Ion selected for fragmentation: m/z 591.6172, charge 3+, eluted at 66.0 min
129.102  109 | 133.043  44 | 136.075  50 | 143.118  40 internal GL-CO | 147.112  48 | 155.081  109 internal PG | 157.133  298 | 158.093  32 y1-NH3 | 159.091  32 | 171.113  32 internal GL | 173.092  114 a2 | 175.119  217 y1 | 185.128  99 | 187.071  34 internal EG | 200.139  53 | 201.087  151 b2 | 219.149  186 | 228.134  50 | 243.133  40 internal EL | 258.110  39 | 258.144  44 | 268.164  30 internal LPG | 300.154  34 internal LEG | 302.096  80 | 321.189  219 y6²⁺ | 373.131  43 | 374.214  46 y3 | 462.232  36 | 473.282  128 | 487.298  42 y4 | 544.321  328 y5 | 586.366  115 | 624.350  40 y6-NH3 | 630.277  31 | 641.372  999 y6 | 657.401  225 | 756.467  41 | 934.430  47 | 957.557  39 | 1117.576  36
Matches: {"AELEGEMGDSLPGLQAR": "90%"}
Theoretical neutral mass: 1771.8411 Da; Share of listed intensity explained: 57%; Observed mass: 1771.830 Da; Stretches of unproven order: A1-E2, L3-L11, Q15-A16

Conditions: The biological material was derived from Hyphomicrobium sp. MC8b. Conditions of this sample: strain: MC8b; material: cells; medium: mineral minimal medium; time: exponential phase; genome: PRJEB40967. Proteins were cut into peptides with trypsin. These spectra were measured on Q Exactive HF.